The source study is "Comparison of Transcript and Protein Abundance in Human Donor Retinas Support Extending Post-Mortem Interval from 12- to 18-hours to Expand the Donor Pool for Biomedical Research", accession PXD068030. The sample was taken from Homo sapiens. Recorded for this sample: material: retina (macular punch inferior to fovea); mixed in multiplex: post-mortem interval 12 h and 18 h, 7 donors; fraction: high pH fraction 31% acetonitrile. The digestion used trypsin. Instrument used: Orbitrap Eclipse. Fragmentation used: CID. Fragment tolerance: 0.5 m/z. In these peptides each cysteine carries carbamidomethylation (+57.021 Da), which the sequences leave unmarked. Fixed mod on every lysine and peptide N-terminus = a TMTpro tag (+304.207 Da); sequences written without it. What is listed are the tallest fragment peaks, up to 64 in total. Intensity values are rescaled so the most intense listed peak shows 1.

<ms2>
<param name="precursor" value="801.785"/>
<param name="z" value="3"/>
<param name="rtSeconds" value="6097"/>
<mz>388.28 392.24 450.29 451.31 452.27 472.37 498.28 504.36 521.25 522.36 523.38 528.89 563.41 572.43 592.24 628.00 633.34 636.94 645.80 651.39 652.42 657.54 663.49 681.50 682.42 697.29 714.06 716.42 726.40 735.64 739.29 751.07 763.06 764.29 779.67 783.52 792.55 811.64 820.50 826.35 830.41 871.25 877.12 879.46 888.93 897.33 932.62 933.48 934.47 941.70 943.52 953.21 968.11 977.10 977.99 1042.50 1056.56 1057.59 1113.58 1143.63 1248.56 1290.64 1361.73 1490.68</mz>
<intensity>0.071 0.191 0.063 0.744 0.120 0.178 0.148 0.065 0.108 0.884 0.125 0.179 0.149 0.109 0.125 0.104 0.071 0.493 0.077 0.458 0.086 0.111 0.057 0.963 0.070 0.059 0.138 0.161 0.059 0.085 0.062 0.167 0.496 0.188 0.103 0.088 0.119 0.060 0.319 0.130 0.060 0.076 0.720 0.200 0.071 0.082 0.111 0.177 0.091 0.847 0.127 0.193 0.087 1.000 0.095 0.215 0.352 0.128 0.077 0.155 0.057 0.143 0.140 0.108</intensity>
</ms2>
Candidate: SPAGVNLLSFAYDLEAK (0.99)
PTMs: only the fixed ones
Formula: C98[13C]14H177N21[15N]4O32
Monoisotopic mass: 2402.3343 Da
Share of listed intensity explained: 76%
Bond coverage: 13 of 16
Protein's organism: Homo sapiens
Precursor neutral mass: 2402.333 Da
Order taken from the database: P2-V5
Assignments:
392.24 b1
451.31 y1
452.27 y1 13C
504.36 y2-H2O
522.36 y2
523.38 y2 13C
528.89 b8++
563.41 b9-H2O++
572.43 b9++
633.34 y3-H2O
636.94 b10-H2O++
645.80 b10++
651.39 y3
652.42 y3 13C
681.50 b11++
716.42 b5
763.06 b12++
811.64 b13-H2O++
820.50 b13++
830.41 b6
877.12 b14++
879.46 y5
932.62 b15-H2O++
941.70 b15++
943.52 b7
968.11 b16-H2O++
977.10 b16++
1042.50 y6
1056.56 b8
1057.59 b8 13C
1113.58 y7
1143.63 b9
1290.64 b10
1361.73 b11